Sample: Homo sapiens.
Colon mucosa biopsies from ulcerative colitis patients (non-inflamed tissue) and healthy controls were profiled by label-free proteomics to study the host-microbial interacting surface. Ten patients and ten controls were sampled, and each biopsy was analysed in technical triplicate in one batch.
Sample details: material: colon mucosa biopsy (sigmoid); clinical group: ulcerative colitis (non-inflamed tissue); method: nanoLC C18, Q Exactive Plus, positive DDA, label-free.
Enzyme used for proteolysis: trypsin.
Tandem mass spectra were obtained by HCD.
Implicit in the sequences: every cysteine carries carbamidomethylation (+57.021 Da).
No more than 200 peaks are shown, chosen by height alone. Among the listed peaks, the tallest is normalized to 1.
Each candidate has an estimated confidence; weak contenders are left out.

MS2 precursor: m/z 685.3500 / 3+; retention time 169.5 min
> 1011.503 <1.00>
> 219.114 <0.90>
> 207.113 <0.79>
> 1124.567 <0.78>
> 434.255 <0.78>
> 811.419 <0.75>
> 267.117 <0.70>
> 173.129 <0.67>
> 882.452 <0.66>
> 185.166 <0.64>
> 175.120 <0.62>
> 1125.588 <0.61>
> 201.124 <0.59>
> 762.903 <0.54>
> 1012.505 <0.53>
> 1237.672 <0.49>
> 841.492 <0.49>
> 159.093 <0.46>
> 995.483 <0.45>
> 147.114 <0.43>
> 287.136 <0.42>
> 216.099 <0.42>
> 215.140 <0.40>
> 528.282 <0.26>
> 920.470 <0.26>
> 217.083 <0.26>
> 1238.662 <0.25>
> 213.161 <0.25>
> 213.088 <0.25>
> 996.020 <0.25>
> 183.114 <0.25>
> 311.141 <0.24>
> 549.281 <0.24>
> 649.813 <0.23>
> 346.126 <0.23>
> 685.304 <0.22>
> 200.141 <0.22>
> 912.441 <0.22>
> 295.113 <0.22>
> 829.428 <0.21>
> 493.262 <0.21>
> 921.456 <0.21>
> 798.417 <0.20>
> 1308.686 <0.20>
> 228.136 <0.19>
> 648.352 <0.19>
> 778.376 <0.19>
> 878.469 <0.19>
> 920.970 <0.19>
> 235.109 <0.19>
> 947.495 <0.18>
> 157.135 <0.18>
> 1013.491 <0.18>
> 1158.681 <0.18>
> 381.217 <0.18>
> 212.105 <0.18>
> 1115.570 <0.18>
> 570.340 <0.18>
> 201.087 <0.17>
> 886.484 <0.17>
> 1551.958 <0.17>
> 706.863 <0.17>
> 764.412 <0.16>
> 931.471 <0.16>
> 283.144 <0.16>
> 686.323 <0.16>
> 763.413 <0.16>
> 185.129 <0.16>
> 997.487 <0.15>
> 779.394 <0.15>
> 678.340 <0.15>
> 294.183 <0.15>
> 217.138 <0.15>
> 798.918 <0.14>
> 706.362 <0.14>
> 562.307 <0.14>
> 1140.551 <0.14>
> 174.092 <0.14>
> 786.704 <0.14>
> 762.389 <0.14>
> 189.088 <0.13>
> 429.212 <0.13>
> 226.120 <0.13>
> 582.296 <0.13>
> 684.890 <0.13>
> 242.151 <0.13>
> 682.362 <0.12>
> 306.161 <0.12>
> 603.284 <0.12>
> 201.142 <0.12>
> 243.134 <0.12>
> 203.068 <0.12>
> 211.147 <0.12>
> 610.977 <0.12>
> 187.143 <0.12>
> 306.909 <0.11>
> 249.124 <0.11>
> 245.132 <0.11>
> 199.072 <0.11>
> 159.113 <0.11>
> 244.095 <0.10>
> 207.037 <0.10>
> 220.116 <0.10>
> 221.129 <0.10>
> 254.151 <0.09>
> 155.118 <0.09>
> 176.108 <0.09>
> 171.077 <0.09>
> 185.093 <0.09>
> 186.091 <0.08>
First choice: LSEEASQALIEAYVDMRK isolated at M+1
Certainty: medium, 70%
Also possible: LSEEASQ(+0.98)ALIEAYVDMRK, very low, 20%
Species: Homo sapiens
Identified fragments, assuming the first: 147.114 (y1+); 173.129 (a2+); 183.114 (b2-H2O+); 201.124 (b2+); 287.136 (ASQ internal); 346.126 (SEE internal); 434.255 (y3+); 549.281 (y4+); 648.352 (y5+); 762.389 (y13++); 811.419 (y6+); 882.452 (y7+); 912.441 (b9-NH3+); 1011.503 (y8+); 1012.505 (y8+ iso1); 1124.567 (y9+); 1237.672 (y10+); 1308.686 (y11+)